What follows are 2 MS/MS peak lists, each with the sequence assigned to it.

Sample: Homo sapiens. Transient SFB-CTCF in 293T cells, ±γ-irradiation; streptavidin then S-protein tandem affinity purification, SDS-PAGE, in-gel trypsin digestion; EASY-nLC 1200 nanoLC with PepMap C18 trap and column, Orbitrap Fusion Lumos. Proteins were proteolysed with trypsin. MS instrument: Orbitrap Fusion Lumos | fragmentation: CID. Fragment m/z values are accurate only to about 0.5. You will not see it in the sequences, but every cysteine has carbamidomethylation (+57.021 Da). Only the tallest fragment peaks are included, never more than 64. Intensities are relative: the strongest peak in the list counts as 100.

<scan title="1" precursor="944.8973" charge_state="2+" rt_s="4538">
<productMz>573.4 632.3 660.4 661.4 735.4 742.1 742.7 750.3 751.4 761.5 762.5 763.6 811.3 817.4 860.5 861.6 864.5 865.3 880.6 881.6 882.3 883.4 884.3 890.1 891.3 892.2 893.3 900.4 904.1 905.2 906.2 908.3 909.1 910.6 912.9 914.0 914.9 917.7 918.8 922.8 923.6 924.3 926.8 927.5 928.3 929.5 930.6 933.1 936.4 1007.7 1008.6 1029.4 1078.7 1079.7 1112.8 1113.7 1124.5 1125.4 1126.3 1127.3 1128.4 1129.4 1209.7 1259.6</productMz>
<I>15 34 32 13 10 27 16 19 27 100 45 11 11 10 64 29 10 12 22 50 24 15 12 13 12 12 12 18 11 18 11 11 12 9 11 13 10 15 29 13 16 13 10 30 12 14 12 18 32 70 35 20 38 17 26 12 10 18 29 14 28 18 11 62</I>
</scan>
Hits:
* CNDCNM(+15.99)AFVTSGELVR | 90%
Taxon: Homo sapiens
Measured neutral mass: 1887.780 Da
Labelled peaks:
573.4	y_5+
660.4	y_6+
761.5	y_7+
860.5	y_8+
1007.7	y_9+
1078.7	y_10+
811.3	b_6+
882.3	b_7+
1029.4	b_8+
1128.4	b_9+
865.3	b_7-NH3+
936.4	precursor-H2O++
661.4	y_6+ 13C
762.5	y_7+ 13C
861.6	y_8+ 13C
883.4	b_7+ 13C
1008.6	y_9+ 13C
1079.7	y_10+ 13C
1129.4	b_9+ 13C

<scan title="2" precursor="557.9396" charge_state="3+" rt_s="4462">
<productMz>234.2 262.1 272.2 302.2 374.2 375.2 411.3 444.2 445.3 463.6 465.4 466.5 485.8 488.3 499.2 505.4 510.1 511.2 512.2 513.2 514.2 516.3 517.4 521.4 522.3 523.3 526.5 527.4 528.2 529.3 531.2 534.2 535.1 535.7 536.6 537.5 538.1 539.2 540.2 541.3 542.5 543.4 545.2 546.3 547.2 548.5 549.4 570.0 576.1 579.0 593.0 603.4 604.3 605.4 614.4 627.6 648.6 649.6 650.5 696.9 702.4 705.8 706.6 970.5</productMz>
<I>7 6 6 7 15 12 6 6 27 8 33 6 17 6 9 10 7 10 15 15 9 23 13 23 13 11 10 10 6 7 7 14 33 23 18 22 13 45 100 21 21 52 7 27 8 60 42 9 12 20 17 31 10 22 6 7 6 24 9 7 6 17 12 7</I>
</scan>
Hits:
* SSSLTPGIGGPDSM(+15.99)PPR | 90%
Taxon: Homo sapiens
Measured neutral mass: 1670.797 Da
Labelled peaks:
272.2	y_2+
516.3	y_4+
603.4	y_5+
302.2	y_5++
465.4	y_9++
649.6	y_13++
705.8	y_14++
262.1	b_3+
535.1	b_12++
579.0	b_13++
499.2	y_4-NH3+
696.9	y_14-H2O++
234.2	a_3+
604.3	y_5+ 13C